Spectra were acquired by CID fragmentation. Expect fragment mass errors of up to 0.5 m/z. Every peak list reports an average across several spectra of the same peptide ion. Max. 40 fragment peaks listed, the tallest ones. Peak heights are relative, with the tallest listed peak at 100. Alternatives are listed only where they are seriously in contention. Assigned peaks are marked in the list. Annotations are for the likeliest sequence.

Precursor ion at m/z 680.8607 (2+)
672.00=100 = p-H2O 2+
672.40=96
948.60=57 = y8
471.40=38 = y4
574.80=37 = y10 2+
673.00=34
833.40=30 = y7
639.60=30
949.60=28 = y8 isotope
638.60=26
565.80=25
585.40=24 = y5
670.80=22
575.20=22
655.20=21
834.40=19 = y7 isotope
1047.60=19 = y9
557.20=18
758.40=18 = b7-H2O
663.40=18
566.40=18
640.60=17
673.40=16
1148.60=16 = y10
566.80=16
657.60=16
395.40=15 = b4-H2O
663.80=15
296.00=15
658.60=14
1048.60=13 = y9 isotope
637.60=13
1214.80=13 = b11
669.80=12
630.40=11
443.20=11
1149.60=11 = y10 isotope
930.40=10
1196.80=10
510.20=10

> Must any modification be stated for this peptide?
Yes. Present: oxidation on M7.

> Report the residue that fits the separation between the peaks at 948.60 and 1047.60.
Subtraction gives 99.00, which matches the residue mass of valine (V) (99.07).

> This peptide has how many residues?
Peptide length = 12 residues.

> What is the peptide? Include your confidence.
VLTVDTM(+15.99)NPNIK
Certainty: 99%
Competing matches: none in contention